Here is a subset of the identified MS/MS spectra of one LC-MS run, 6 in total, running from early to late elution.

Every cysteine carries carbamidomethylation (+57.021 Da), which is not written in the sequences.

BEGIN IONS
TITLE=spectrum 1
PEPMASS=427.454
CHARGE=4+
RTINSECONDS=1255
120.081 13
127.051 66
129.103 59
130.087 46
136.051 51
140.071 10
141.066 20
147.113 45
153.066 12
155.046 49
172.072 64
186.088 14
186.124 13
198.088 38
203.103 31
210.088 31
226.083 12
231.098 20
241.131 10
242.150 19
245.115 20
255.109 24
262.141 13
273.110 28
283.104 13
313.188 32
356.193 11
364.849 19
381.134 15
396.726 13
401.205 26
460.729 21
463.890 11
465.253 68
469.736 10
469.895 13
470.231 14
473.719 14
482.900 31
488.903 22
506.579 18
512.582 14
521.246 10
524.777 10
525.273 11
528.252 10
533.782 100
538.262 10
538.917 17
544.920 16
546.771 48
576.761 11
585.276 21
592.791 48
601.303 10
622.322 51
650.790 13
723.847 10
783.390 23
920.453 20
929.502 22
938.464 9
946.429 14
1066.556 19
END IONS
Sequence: GNAGGM[Oxidation]HHHRINFDK
Conf.: firm
PTMs: oxidation on M6; Theoretical neutral mass: 1705.7856 Da; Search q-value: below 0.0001; Measured neutral mass: 1705.787 Da
What each peak is:
ion	m/z
y8++	533.782
y7++	465.253
b2+	172.072
y1-H2O+	129.103
b2-NH3+	155.046
y1-NH3+	130.087
y1+	147.113
y7+	929.502
y12+++	488.903
y2-NH3+	245.115
y8+	1066.556
AGG internal	186.088
y13+++	512.582
y11+++ isotope	470.231
y6++	396.726
b4-NH3+	283.104
immonium F	120.081
y2+	262.141
y11+++	469.895
b3-NH3+	226.083
y8-NH3++	525.273
y8+++	356.193
y12-H2O++	723.847
y8-H2O++	524.777

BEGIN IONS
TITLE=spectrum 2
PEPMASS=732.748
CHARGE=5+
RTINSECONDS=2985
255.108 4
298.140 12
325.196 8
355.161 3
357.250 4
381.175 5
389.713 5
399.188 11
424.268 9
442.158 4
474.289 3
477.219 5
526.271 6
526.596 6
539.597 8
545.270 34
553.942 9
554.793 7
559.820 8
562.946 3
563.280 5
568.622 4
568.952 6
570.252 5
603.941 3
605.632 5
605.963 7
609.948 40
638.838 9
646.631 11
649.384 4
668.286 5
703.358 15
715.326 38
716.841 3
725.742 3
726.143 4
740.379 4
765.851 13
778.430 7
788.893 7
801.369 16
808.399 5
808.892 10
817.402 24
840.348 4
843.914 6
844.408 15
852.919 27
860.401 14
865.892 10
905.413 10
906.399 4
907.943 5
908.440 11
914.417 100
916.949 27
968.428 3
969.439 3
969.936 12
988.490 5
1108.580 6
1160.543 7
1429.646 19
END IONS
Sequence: APRVPQESKDPAEGNGAQPEATPGDGDKPEETQEK
Conf.: firm
PTMs: none; Theoretical neutral mass: 3658.6983 Da; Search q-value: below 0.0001; Measured neutral mass: 3658.704 Da
What each peak is:
ion	m/z
y17++	914.417
y17+++	609.948
y13++	715.326
b16+++	545.270
b18++	916.949
b17++	852.919
b16++	817.402
y13+	1429.646
y15++	801.369
b17-NH3++	844.408
b13++	703.358
y7+	860.401
y14++	765.851
PAE internal	298.140
y18-NH3++	969.936
PEAT internal	399.188
b18-NH3++	908.440
y16++	865.892
b16-NH3++	808.892
y17-H2O++	905.413
b12++	638.838
b4+	424.268
b3+	325.196
b15++	788.893
b10++	554.793
y10+	1160.543
b7+	778.430
b17-H2O++	843.914
b17+++	568.952
b10+	1108.580
y13+++	477.219
PGDGDK internal	570.252
b16-H2O++	808.399
b18-H2O++	907.943
y8+	988.490
b7++	389.713
b6+	649.384
PGDGD internal	442.158
y18-H2O++	969.439
PQE internal	355.161

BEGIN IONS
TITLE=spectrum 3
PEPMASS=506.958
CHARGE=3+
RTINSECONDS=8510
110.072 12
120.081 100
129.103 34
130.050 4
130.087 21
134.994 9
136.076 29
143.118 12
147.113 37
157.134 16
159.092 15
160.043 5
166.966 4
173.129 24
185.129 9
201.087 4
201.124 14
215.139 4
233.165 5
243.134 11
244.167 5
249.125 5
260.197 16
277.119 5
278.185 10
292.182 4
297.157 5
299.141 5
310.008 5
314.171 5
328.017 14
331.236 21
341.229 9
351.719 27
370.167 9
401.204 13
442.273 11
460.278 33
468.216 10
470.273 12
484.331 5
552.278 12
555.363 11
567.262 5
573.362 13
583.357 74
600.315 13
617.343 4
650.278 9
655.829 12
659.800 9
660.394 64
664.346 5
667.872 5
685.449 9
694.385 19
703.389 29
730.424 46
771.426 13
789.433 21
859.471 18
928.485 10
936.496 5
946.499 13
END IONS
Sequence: LARLEFESLEALK
Conf.: firm
PTMs: none; Theoretical neutral mass: 1517.8453 Da; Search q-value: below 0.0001; Measured neutral mass: 1517.852 Da
What each peak is:
ion	m/z
immonium F	120.081
b5+	583.357
y6+	660.394
b6+	730.424
y1+	147.113
y1-H2O+	129.103
y4+	460.278
y12++	703.389
SL-CO internal	173.129
y3+	331.236
y1-NH3+	130.087
y7+	789.433
y12-H2O++	694.385
b7+	859.471
a2+	157.134
y2+	260.197
SL internal	201.124
y7-H2O+	771.426
b8+	946.499
y5+	573.362
SLEA internal	401.204
ARLE internal	470.273
a5+	555.363
y4-H2O+	442.273
LE internal	243.134
b8-H2O+	928.485
b3+	341.229
b2+	185.129
EF internal	277.119
LEA internal	314.171
y11++	667.872
EF-CO internal	249.125
y8+	936.496
LE-CO internal	215.139
EA internal	201.087
b5++	292.182

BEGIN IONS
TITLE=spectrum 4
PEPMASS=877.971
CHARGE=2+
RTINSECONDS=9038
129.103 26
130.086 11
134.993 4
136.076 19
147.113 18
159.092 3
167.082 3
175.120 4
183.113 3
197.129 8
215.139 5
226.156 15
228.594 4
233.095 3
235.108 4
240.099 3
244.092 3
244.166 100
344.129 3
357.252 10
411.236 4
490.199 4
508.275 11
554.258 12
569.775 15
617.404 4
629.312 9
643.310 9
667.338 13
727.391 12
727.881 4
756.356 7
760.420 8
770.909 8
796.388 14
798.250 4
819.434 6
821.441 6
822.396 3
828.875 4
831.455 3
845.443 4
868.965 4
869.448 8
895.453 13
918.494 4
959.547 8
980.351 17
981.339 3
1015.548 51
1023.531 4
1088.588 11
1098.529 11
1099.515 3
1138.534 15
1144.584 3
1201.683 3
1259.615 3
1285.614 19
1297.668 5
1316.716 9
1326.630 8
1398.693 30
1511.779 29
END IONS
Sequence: ITSHDIEVQDFLIPK
Conf.: firm
PTMs: none; Theoretical neutral mass: 1753.9251 Da; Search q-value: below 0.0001; Measured neutral mass: 1753.927 Da
What each peak is:
ion	m/z
y2+	244.166
b12+	1398.693
b13+	1511.779
y1-H2O+	129.103
b11+	1285.614
y1+	147.113
b10+	1138.534
y2-H2O+	226.156
b10++	569.775
b7+	796.388
b8+	895.453
b6+	667.338
b5+	554.258
y12++	727.391
y9+	1088.588
y1-NH3+	130.086
y3+	357.252
y11+	1316.716
b11++	643.310
parent-NH3++	869.448
y8+	959.547
y13++	770.909
b2-H2O+	197.129
y14++	821.441
b2+	215.139
parent-H2O++	868.965
y5+	617.404
QD internal	244.092
y10+	1201.683

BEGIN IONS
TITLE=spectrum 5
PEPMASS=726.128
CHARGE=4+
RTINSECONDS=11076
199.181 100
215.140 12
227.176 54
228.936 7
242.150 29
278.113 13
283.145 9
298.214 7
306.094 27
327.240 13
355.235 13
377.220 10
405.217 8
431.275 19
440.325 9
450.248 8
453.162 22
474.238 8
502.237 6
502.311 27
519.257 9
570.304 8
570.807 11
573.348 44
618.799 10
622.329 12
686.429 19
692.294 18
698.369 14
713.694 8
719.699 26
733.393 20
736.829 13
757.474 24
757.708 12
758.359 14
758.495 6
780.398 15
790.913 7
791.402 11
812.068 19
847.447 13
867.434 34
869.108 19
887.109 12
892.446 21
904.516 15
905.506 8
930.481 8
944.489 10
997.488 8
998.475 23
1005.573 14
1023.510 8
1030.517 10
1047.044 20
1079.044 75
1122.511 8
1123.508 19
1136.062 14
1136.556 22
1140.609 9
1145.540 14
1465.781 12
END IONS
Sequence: ILAGLYNPGDGHIDPYSLTM[Oxidation]ALAAGARK
Conf.: firm
PTMs: oxidation on M20; Theoretical neutral mass: 2900.4855 Da; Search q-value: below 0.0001; Measured neutral mass: 2900.483 Da
What each peak is:
ion	m/z
a2+	199.181
y21++	1079.044
b2+	227.176
y6+	573.348
LAG internal	242.150
y5+	502.311
y21+++	719.699
y8+	757.474
y22++ isotope	1136.556
b17++	892.446
y14++	733.393
y21-CH4SO++	1047.044
y7+	686.429
y4+	431.275
y23+++	812.068
y9+	904.516
y22++	1136.062
y16++	847.447
YN internal	278.113
b4+	355.235
a4+	327.240
LT internal	215.140
y14+	1465.781
y22+++	757.708
y18++	944.489
y20++	1030.517
b10-NH3+	997.488
AGLY internal	405.217
b3+	298.214
y15++	790.913

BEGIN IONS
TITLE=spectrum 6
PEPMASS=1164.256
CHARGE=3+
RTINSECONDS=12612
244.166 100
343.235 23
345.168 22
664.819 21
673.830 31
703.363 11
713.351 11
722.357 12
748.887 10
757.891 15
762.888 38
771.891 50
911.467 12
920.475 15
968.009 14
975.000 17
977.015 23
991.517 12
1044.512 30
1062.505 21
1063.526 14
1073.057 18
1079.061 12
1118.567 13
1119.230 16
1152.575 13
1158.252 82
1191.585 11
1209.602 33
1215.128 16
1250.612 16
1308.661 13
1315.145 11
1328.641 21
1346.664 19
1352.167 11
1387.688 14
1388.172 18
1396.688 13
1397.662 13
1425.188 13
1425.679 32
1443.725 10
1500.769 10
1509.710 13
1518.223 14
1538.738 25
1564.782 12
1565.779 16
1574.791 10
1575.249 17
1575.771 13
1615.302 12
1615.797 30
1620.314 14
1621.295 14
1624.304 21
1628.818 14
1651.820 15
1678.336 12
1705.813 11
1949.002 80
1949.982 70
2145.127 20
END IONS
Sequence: HPQELLASADFHPVPSIIGFNNDEYGWIVPK
Conf.: firm
PTMs: none; Theoretical neutral mass: 3489.7357 Da; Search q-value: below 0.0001; Measured neutral mass: 3489.746 Da
What each peak is:
ion	m/z
y2+	244.166
parent-H2O+++	1158.252
y17+	1949.002
b14++	771.891
b14-H2O++	762.888
b11+	1209.602
b13-H2O+	1425.679
b12++	673.830
b29-NH3++	1615.797
b10-H2O+	1044.512
y13+	1538.738
y3+	343.235
b18++	977.015
b3-H2O+	345.168
b10+	1062.505
b29++	1624.304
b12-H2O++	664.819
b12-H2O+	1328.641
y19+	2145.127
b12+	1346.664
y19++	1073.057
b25-NH3++	1388.172
y17++	975.000
b23++	1250.612
b28-H2O++	1565.779
y21++	1215.128
y14+	1651.820
b17++	920.475
b25-H2O++	1387.688
y29++	1628.818
b27++	1518.223
y29-NH3++	1620.314
b18-H2O++	968.009
b27-NH3++	1509.710
b25++	1396.688
b26++	1425.188
y30+++	1118.567
b13++	722.357
y8+	991.517
b29-H2O++	1615.302
b17-H2O++	911.467
b20++	1079.061
y28++	1564.782
b11-H2O+	1191.585
b24++	1315.145
b13-H2O++	713.351
b28++	1574.791
b13+	1443.725

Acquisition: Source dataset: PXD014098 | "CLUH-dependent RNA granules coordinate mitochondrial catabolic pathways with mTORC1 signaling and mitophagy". The specimen is from Mus musculus. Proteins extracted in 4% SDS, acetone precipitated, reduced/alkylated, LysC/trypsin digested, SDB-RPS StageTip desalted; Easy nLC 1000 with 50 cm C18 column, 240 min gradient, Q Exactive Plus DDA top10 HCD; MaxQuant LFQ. Experimental condition: material: primary hepatocytes; genotype: liver-specific Cluh knockout. Enzyme used for proteolysis: trypsin. Spectra were acquired by HCD fragmentation.